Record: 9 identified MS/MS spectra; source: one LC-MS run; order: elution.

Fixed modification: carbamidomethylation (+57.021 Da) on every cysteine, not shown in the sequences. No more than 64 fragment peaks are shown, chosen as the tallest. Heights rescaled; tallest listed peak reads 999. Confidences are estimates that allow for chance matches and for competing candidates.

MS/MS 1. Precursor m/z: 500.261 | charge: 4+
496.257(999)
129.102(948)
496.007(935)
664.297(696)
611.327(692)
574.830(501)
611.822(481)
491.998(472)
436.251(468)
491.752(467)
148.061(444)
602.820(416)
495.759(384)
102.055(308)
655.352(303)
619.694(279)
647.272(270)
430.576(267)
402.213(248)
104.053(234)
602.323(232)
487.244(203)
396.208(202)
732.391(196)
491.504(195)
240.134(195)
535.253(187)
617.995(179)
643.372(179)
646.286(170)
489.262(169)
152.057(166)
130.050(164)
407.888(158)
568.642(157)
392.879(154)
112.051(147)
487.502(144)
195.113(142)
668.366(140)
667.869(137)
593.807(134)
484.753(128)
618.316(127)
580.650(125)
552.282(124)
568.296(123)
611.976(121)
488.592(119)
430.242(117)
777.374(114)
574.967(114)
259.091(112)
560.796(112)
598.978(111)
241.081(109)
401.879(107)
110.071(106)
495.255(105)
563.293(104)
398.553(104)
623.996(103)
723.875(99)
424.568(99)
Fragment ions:
immonium E: 102.055
immonium M: 104.053
y1-H2O: 130.050
y1: 148.061
b2-H2O: 240.134
y2-NH3: 259.091
b10 3+: 407.888
b12 3+: 488.592
parent-H2O 4+: 495.759
parent-NH3 4+: 496.007
parent-NH3 4+ isotope: 496.257
y4: 535.253
b9-NH3 2+: 552.282
b9 2+: 560.796
b14 3+: 574.967
b10-H2O 2+: 602.323
b10-NH3 2+: 602.820
b10 2+: 611.327
y5-H2O: 646.286
y5-NH3: 647.272
y5: 664.297
b11 2+: 667.869
b11 2+ isotope: 668.366
b12-NH3 2+: 723.875
b12 2+: 732.391
y6: 777.374
Match: KEKGKYKEETIEKMQE
Conf.: 0.90

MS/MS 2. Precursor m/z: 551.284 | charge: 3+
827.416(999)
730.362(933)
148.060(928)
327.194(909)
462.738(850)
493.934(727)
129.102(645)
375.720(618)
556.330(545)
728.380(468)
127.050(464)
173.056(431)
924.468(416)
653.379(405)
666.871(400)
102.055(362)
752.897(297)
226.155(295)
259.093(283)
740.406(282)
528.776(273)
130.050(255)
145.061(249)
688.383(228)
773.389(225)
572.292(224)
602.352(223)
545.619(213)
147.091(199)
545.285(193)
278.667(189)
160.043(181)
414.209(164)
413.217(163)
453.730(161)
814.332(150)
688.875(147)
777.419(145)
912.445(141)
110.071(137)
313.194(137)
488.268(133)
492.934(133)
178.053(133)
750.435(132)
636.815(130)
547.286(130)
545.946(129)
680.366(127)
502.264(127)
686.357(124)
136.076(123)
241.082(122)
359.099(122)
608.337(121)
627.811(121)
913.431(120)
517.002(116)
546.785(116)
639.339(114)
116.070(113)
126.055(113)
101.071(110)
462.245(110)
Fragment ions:
immonium E: 102.055
y1-H2O: 130.050
a2: 145.061
y1: 148.060
b2: 173.056
int PK: 226.155
y2-H2O: 259.093
b8 2+: 413.217
y7 2+: 414.209
y8-H2O 2+: 453.730
y8 2+: 462.738
y13 3+: 493.934
parent-H2O 3+: 545.285
parent-H2O 3+ isotope: 545.619
int PKKMA: 556.330
int PKKMAP: 653.379
int PPKEVE: 680.366
b7: 728.380
y6: 730.362
y13 2+: 740.406
b14 2+: 752.897
y7: 827.416
y8: 924.468
Match: GDPKKMAPPPKEVEE
Conf.: 0.99

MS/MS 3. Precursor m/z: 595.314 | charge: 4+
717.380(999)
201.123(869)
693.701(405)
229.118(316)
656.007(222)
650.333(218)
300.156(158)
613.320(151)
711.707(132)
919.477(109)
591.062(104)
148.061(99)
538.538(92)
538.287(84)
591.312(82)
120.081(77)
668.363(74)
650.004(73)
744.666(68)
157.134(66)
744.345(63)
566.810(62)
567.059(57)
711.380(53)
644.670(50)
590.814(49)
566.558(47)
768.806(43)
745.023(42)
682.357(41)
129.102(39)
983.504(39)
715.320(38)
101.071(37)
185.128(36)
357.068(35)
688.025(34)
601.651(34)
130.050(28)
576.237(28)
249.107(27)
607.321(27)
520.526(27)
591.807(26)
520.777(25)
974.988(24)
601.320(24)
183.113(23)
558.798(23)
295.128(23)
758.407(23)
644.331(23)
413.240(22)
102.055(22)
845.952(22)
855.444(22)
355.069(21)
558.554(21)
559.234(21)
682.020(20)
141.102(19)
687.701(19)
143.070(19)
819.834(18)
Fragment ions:
immonium Q: 101.071
immonium E: 102.055
immonium F: 120.081
y1-H2O: 130.050
y1: 148.061
int LA-CO: 157.134
int LA: 185.128
a2: 201.123
b2: 229.118
y2: 295.128
b3: 300.156
b4: 413.240
y18 4+: 520.526
y18 4+ isotope: 520.777
y19 4+: 538.287
y19 4+ isotope: 538.538
y20 4+: 566.558
y20 4+ isotope: 566.810
y20 4+ 2nd isotope: 567.059
y5: 576.237
parent-H2O 4+: 590.814
parent-NH3 4+: 591.062
parent-NH3 4+ isotope: 591.312
y16 3+: 613.320
y17 3+: 656.007
y18 3+: 693.701
y19 3+: 717.380
y14 2+: 855.444
y16 2+: 919.477
y17-NH3 2+: 974.988
y17 2+: 983.504
Match: DLALQGAKERAHQQKKHSGFE
Conf.: 0.90

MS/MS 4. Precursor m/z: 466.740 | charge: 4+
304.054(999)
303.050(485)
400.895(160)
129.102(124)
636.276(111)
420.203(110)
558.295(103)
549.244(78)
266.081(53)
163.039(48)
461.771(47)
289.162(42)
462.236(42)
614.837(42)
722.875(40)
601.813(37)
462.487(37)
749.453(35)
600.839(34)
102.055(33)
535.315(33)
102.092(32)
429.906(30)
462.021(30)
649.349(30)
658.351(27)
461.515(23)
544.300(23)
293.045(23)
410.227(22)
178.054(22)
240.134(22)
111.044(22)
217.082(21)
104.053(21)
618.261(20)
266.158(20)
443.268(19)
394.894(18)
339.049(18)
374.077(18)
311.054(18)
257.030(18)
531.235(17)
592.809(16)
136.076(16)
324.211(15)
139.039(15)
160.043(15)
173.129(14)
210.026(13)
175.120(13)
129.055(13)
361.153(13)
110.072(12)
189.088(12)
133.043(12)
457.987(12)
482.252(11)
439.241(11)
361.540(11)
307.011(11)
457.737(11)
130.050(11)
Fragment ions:
immonium E: 102.055
immonium M: 104.053
y1: 175.120
y2: 289.162
b10 3+: 410.227
y3: 420.203
b11 3+: 439.241
parent-H2O 4+: 462.236
parent-NH3 4+: 462.487
b12 3+: 482.252
y4-H2O: 531.235
y4: 549.244
b9 2+: 558.295
b10 2+: 614.837
y5: 636.276
b11-H2O 2+: 649.349
b11 2+: 658.351
b12 2+: 722.875
Match: DDLRRTKTEISEMNR
Conf.: 0.90

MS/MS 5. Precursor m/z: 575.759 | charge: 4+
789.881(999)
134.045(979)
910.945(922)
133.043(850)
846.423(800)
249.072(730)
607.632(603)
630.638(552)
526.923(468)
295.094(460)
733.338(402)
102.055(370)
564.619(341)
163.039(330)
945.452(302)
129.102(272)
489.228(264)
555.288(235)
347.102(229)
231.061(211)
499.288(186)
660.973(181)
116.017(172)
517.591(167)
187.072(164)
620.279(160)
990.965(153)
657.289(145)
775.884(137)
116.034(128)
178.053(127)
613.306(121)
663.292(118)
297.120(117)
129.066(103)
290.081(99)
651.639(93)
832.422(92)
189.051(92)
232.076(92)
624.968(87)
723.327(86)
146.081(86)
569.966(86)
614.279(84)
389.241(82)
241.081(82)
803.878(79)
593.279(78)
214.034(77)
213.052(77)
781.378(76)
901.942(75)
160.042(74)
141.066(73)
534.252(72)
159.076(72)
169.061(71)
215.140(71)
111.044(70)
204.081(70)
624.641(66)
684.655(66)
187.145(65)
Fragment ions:
immonium E: 102.055
y1-H2O: 116.034
immonium C(cam): 133.043
y1: 134.045
int AD-CO: 159.076
int AD: 187.072
a2: 187.145
int CA-CO: 204.081
b2: 215.140
y2-H2O: 231.061
int CA: 232.076
y2: 249.072
int EC: 290.081
int CAD: 347.102
b12 3+: 489.228
b13 3+: 526.923
b14 3+: 564.619
b15 3+: 607.632
b16 3+: 660.973
b17 3+: 684.655
b12 2+: 733.338
b13 2+: 789.881
b14 2+: 846.423
b15-H2O 2+: 901.942
b15 2+: 910.945
b16 2+: 990.965
Match: LTKVHKECCHGDLLECADD
Conf.: 0.90

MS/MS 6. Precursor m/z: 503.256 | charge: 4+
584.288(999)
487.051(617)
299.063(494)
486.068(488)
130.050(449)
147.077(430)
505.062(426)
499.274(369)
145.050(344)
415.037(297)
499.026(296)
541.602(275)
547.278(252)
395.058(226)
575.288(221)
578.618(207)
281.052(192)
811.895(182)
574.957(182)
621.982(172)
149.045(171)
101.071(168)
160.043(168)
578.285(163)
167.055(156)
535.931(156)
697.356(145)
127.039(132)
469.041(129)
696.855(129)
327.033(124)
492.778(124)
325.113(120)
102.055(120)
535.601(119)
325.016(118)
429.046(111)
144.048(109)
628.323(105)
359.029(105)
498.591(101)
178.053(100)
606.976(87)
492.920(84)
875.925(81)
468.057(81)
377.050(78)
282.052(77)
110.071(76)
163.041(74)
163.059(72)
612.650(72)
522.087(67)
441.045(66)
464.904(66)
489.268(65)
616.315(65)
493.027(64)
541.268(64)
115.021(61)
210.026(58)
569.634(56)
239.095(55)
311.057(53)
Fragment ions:
immonium Q: 101.071
immonium E: 102.055
immonium H: 110.071
y1-NH3: 130.050
y1: 147.077
b12 3+: 464.904
b13 3+: 498.591
b14 3+: 541.602
b15 3+: 584.288
b16 3+: 621.982
b11 2+: 628.323
b12 2+: 696.855
b12 2+ isotope: 697.356
b14 2+: 811.895
b15 2+: 875.925
Match: RTEELNREVAGHTEQLQ
Conf.: 0.90

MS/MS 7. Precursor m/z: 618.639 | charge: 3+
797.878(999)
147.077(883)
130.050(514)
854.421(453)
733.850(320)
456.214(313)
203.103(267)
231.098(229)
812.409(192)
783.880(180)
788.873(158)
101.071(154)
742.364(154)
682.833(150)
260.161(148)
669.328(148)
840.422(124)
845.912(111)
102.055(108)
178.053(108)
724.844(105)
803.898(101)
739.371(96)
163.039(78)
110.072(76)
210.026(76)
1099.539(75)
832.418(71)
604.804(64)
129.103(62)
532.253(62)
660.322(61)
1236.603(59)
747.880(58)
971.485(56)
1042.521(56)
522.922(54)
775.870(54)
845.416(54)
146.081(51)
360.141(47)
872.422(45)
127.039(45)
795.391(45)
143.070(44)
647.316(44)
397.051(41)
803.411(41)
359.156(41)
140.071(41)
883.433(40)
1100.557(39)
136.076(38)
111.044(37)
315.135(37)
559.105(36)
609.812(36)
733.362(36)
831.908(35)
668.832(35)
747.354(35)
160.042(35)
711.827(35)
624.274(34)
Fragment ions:
immonium Q: 101.071
immonium E: 102.055
immonium H: 110.072
y1-NH3: 130.050
y1: 147.077
a2: 203.103
b2: 231.098
y2: 260.161
int TEQ: 359.156
b3: 360.141
b12-H2O 2+: 660.322
b12 2+: 669.328
y12-NH3 2+: 682.833
b13-H2O 2+: 724.844
b13 2+: 733.850
y13-NH3 2+: 739.371
b14-H2O 2+: 788.873
b14 2+: 797.878
y14-H2O 2+: 803.411
y14-NH3 2+: 803.898
y14 2+: 812.409
b15-H2O 2+: 845.416
b15-NH3 2+: 845.912
b15 2+: 854.421
b7: 872.422
y8: 883.433
b8: 971.485
b9: 1042.521
b10: 1099.539
b11: 1236.603
Match: TEELNREVAGHTEQLQ
Conf.: 0.99

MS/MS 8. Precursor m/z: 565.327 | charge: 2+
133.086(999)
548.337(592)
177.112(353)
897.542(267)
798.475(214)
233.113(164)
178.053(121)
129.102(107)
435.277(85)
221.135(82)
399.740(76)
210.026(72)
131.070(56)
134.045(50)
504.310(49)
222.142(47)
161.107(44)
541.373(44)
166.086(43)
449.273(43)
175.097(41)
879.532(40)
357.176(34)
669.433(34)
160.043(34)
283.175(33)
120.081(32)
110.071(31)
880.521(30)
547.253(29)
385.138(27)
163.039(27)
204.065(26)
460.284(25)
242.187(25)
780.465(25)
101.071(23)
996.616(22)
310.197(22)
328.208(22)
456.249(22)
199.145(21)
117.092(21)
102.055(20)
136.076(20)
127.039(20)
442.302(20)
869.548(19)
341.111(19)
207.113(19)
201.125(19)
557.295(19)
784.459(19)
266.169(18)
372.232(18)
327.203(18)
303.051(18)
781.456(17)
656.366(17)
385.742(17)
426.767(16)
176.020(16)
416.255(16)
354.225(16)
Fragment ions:
immonium Q: 101.071
immonium E: 102.055
y1: 134.045
y2: 233.113
b2: 242.187
int VVQ: 327.203
int VQE: 357.176
b7 2+: 399.740
b4: 442.302
b8 2+: 449.273
int VVQE: 456.249
b5: 541.373
b6: 669.433
b7-H2O: 780.465
b7-NH3: 781.456
b7: 798.475
a8: 869.548
b8-H2O: 879.532
b8-NH3: 880.521
b8: 897.542
b9: 996.616
Match: IKTVVQEVVD
Conf.: 0.99

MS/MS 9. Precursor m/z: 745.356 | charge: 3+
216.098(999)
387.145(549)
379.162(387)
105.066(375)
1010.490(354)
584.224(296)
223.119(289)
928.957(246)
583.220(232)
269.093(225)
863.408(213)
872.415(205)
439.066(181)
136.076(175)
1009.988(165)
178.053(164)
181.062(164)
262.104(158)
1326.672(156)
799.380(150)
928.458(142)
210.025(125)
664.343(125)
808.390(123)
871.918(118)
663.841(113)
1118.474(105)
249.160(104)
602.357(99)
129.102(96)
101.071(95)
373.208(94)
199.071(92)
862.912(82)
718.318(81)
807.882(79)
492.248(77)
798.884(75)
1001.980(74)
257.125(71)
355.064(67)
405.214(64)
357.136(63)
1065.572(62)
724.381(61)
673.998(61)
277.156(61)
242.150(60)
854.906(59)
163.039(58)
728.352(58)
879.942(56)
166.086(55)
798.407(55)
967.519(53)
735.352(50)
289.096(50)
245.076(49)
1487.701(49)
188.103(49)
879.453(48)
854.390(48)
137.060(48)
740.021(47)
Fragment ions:
immonium Q: 101.071
immonium Y: 136.076
a2: 188.103
b2-NH3: 199.071
b2: 216.098
y2-NH3: 245.076
y2: 262.104
b3: 379.162
int QYL: 405.214
b4: 492.248
y5: 602.357
y11 2+: 663.841
y11 2+ isotope: 664.343
y12-NH3 2+: 735.352
y13-H2O 2+: 798.884
y13-NH3 2+: 799.380
y13 2+: 807.882
y13 2+ isotope: 808.390
y14-H2O 2+: 862.912
y14-NH3 2+: 863.408
y14 2+: 871.918
y14 2+ isotope: 872.415
y15 2+: 928.458
y15 2+ isotope: 928.957
y8: 967.519
y16 2+: 1009.988
y16 2+ isotope: 1010.490
y11: 1326.672
Match: SQYLQQCPFDEHVKLVNE
Conf.: 0.90

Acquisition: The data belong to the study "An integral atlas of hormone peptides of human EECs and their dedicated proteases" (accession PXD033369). The material is from Homo sapiens. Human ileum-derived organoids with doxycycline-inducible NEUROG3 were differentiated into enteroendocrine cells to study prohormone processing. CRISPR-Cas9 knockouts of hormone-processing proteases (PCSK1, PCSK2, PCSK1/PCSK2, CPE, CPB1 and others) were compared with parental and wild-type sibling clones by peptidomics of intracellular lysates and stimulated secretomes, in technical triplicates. The sample: genotype: CPE knockout. The analysis was done without digesting the sample with a protease. Instrument used: Orbitrap Exploris 480.